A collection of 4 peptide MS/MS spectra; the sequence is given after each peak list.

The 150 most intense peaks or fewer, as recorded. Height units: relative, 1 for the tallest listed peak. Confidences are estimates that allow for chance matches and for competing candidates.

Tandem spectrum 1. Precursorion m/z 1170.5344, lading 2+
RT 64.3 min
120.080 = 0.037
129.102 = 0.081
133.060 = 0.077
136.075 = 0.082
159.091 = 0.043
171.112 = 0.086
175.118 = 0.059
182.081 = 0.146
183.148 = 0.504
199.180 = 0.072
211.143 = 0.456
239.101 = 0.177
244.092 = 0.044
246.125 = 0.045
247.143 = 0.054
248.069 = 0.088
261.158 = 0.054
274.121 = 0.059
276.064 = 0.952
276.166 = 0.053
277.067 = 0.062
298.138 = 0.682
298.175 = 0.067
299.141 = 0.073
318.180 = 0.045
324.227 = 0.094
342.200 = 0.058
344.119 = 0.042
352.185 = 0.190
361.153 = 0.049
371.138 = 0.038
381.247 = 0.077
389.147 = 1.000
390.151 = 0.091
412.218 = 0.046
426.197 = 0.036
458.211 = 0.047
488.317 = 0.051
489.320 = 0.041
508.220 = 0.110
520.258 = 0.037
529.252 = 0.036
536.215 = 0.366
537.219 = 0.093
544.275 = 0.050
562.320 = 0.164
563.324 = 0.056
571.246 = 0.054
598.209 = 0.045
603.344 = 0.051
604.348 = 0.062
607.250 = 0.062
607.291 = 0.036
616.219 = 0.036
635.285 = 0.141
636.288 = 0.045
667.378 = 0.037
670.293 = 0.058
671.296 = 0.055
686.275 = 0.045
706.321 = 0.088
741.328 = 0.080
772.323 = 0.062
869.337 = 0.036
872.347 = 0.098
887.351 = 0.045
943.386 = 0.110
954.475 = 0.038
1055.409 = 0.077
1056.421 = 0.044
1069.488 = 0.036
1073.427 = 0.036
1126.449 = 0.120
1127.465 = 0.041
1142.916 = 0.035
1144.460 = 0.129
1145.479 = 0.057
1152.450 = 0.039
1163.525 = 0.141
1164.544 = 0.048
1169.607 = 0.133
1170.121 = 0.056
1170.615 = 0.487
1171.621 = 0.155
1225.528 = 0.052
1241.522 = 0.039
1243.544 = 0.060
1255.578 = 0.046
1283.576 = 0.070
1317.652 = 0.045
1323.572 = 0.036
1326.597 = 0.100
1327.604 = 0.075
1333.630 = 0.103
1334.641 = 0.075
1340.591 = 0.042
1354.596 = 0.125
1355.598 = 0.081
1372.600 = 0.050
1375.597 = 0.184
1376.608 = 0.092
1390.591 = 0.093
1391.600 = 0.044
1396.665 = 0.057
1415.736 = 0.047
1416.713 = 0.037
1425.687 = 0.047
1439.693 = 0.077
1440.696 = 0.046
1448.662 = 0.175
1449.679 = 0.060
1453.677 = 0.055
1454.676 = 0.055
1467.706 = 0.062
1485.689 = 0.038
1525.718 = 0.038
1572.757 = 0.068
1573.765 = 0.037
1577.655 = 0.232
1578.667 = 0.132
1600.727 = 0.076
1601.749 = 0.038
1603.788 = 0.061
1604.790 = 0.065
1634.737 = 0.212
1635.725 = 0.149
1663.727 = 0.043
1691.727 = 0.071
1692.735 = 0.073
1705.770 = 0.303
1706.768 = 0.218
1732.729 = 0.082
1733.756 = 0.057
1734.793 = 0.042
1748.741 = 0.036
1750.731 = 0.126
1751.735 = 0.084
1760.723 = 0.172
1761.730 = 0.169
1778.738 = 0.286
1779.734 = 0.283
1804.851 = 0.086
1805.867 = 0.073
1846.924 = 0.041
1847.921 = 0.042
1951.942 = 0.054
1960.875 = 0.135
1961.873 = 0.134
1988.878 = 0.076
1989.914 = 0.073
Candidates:
* DC[Carbamidomethyl]IFVAWDRPDSDGGSPIIGY | 0.99
Precursor error: +0.6 ppm; Neutral mass: 2339.054 Da
Annotated peaks: 389.147 -> b3 | 276.064 -> b2 | 183.148 -> int. PI-CO | 211.143 -> int. PI | 536.215 -> b4 | 1705.770 -> y16 | 1778.738 -> b16 | 1779.734 -> b16 iso1 | 1577.655 -> b13 | 1706.768 -> y16 iso1 | 1634.737 -> y15 | 352.185 -> y3 | 1375.597 -> b11 | 239.101 -> y2 | 1448.662 -> y14 | 1760.723 -> b16-H2O | 1761.730 -> b16-H2O iso1 | 562.320 -> y5 | 182.081 -> y1 | 1163.525 -> b9 | 635.285 -> b5 | 1960.875 -> a18 | 1961.873 -> a18 iso1 | 1578.667 -> b13 iso1 | 1750.731 -> a16 | 508.220 -> a4 | 1333.630 -> y13 | 324.227 -> int. PII | 537.219 -> b4 iso1 | 1376.608 -> b11 iso1 | 390.151 -> b3 iso1 | 706.321 -> b6 | 248.069 -> a2 | 1804.851 -> y17 | 171.112 -> int. VA | 1751.735 -> a16 iso1 | 136.075 -> imm Y | 381.247 -> int. PIIG | 1988.878 -> b18 | 1334.641 -> y13 iso1 | 1805.867 -> y17 iso1 | 1692.735 -> b15 iso1 | 1691.727 -> b15 | 298.175 -> int. SPI | 277.067 -> b2 iso1 | 1243.544 -> b10-NH3 | 274.121 -> int. C[Carbamidomethyl]I | 563.324 -> y5 iso1 | 247.143 -> int. FV | 261.158 -> int. IF | 361.153 -> a3 | 458.211 -> int. WDR | 246.125 -> int. C[Carbamidomethyl]I-CO | 318.180 -> int. FVA | 636.288 -> b5 iso1 | 159.091 -> imm W | 371.138 -> b3-H2O | 520.258 -> int. C[Carbamidomethyl]IFV | 120.080 -> imm F | 529.252 -> int. AWDR | 607.291 -> a5

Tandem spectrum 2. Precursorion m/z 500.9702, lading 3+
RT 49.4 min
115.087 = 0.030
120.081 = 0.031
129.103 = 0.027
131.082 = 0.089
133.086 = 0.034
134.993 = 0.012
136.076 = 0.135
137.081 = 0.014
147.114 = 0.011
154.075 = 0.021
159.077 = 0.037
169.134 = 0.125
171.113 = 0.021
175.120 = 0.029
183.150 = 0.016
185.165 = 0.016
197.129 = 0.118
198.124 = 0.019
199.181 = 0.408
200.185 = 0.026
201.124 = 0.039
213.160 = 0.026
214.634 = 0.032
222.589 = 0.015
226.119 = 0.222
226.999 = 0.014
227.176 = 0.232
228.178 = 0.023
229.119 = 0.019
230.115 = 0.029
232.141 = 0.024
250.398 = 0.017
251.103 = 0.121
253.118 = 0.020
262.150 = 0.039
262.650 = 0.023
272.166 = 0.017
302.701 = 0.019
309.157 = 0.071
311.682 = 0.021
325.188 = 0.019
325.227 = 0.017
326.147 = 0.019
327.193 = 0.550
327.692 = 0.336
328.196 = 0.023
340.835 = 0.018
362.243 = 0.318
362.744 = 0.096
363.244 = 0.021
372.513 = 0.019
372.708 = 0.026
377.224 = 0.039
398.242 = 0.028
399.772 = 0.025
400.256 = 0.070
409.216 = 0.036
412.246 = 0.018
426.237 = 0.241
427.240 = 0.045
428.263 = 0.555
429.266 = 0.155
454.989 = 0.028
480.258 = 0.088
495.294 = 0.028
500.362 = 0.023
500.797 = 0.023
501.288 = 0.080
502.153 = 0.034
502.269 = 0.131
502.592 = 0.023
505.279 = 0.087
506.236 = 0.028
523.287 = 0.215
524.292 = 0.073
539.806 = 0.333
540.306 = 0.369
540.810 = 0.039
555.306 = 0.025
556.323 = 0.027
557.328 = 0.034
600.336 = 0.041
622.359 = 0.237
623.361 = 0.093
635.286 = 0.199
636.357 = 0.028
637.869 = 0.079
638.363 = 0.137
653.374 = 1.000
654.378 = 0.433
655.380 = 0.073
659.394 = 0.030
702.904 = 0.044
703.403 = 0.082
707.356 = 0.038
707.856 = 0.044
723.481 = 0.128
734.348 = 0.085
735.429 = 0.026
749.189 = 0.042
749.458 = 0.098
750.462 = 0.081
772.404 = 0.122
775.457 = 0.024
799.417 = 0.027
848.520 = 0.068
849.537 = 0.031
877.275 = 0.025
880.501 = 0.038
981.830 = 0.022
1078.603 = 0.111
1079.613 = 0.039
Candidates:
* LLPVPTQVPQPVGR | 0.99
Precursor error: +4.2 ppm; Neutral mass: 1499.889 Da
Annotated peaks: 653.374 -> y6 | 428.263 -> y4 | 327.193 -> y6²⁺ | 654.378 -> y6 iso1 | 199.181 -> a2 | 540.306 -> y10²⁺ iso1 | 327.692 -> y6²⁺ iso1 | 539.806 -> y10²⁺ | 426.237 -> int. VPTQ | 622.359 -> int. PVPTQV | 227.176 -> b2 | 226.119 -> int. PQ | 523.287 -> int. PVPTQ | 429.266 -> y4 iso1 | 169.134 -> int. PV-CO | 197.129 -> int. PV | 1078.603 -> y10 | 749.458 -> b7 | 623.361 -> int. PVPTQV iso1 | 750.462 -> b7 iso1 | 637.869 -> y12²⁺ | 655.380 -> y6 iso2 | 524.292 -> int. PVPTQ iso1 | 848.520 -> b8 | 427.240 -> int. VPTQ iso1 | 540.810 -> y10²⁺ iso2 | 1079.613 -> y10 iso1 | 880.501 -> y8 | 214.634 -> y4²⁺ | 175.120 -> y1 | 230.115 -> int. TQ | 495.294 -> precursor-NH3³⁺ | 556.323 -> y5 | 200.185 -> a2 iso1 | 232.141 -> y2 | 328.196 -> y6²⁺ iso2 | 228.178 -> b2 iso1 | 325.188 -> int. QVP | 198.124 -> int. PQ-CO

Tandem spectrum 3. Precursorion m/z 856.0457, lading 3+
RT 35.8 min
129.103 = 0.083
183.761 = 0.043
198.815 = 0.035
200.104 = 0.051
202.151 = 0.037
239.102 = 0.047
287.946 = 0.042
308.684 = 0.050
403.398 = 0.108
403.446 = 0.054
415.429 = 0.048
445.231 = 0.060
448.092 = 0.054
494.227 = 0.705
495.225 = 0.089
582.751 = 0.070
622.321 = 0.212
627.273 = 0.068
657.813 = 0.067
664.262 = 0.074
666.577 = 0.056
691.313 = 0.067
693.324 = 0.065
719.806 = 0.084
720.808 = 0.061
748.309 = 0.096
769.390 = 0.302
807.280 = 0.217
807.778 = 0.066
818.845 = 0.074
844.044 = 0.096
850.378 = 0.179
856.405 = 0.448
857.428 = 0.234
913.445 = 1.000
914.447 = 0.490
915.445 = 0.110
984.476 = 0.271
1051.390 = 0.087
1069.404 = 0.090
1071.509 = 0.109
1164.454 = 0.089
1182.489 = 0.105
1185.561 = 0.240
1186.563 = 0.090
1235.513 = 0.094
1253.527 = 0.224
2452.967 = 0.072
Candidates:
* SSGGGSSGSSSGSSIAQGGSAGSFKPGTGY | 0.90
Precursor error: -2.4 ppm; Neutral mass: 2565.115 Da
Annotated peaks: 913.445 -> y9 | 494.227 -> y5 | 914.447 -> y9 iso1 | 769.390 -> y7 | 984.476 -> y10 | 1185.561 -> y13 | 1253.527 -> b16 | 622.321 -> y6 | 850.378 -> precursor-NH3³⁺ | 915.445 -> y9 iso2 | 1071.509 -> y11 | 1182.489 -> b15 | 1235.513 -> b16-H2O | 1069.404 -> b14 | 1186.563 -> y13 iso1 | 1051.390 -> b14-H2O | 664.262 -> b9 | 200.104 -> int. AQ | 239.102 -> y2

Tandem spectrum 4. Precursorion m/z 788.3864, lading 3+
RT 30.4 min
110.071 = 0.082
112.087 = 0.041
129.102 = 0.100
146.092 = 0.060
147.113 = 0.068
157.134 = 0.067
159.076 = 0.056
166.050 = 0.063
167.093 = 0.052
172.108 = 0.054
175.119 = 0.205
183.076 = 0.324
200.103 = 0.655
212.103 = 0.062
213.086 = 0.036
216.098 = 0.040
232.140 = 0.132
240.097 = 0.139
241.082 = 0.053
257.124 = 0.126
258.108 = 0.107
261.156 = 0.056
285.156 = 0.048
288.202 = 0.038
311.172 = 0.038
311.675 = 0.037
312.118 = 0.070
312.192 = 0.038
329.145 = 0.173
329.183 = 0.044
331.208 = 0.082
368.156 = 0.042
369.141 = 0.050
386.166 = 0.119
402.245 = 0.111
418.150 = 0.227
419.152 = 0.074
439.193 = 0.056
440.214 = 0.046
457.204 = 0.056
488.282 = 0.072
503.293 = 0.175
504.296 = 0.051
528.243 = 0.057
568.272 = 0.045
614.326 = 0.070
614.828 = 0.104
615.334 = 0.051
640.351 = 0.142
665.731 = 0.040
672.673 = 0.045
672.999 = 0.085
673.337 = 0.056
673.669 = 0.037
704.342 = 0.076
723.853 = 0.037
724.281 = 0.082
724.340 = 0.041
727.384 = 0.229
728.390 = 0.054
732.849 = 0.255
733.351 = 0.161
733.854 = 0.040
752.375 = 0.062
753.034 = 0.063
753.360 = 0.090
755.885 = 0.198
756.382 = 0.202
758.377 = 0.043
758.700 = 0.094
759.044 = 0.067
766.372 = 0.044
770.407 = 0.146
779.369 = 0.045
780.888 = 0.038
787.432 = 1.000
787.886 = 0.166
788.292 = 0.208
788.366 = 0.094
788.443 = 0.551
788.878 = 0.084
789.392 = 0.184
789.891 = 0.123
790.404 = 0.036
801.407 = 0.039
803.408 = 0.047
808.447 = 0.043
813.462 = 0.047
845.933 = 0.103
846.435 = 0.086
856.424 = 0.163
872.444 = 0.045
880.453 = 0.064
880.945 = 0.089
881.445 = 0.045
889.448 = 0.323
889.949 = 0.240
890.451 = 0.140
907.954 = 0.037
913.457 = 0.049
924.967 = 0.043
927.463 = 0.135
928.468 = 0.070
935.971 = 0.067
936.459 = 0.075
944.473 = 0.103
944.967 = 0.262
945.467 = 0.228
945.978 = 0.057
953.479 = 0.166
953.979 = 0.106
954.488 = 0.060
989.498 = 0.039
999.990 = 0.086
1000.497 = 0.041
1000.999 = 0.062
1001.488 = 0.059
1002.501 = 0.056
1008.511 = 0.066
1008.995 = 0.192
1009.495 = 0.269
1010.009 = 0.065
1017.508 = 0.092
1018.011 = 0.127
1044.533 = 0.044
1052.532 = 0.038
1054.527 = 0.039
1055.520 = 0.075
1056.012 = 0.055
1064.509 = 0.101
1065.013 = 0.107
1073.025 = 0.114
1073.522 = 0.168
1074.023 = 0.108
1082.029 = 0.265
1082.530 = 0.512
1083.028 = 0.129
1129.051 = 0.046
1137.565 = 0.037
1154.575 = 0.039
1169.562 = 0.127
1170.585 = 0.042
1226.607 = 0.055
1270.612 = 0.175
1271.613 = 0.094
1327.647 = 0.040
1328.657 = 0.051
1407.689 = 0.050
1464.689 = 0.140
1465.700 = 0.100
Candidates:
* AQEQQSLIHTNQAESHTAVGRG as its M+1 isotope | 0.90
Neutral mass: 2362.137 Da (M+1 peak)
Annotated peaks: 200.103 -> b2 | 1082.530 -> y20²⁺ iso1 | 183.076 -> b2-NH3 | 889.448 -> y17²⁺ | 1009.495 -> y19-NH3²⁺ iso1 | 1082.029 -> y20²⁺ | 944.967 -> y18-NH3²⁺ | 732.849 -> y14²⁺ | 889.949 -> y17²⁺ iso1 | 945.467 -> y18-NH3²⁺ iso1 | 1008.995 -> y19-NH3²⁺ | 329.145 -> b3 | 1073.522 -> y20-NH3²⁺ | 953.479 -> y18²⁺ | 733.351 -> y14²⁺ iso1 | 890.451 -> y17²⁺ iso2 | 1464.689 -> y14 | 232.140 -> y2 | 1083.028 -> y20²⁺ iso2 | 1018.011 -> y19²⁺ iso1 | 386.166 -> int. QEQ | 1073.025 -> y20-H2O²⁺ | 1074.023 -> y20-NH3²⁺ iso1 | 953.979 -> y18²⁺ iso1 | 944.473 -> y18-H2O²⁺ | 845.933 -> y16²⁺ | 1465.700 -> y14 iso1 | 1017.508 -> y19²⁺ | 846.435 -> y16²⁺ iso1 | 110.071 -> imm H | 312.118 -> b3-NH3 | 1008.511 -> y19-H2O²⁺ | 880.453 -> b8-H2O | 954.488 -> y18²⁺ iso2 | 439.193 -> b4-H2O | 457.204 -> b4 | 172.108 -> a2 | 329.183 -> int. QSL | 368.156 -> int. QEQ-H2O | 724.340 -> y14-NH3²⁺ | 112.087 -> imm R-NH3 | 733.854 -> y14²⁺ iso2 | 311.172 -> int. QSL-H2O

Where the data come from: Organism of origin: Homo sapiens. MS/MS fragmentation: HCD.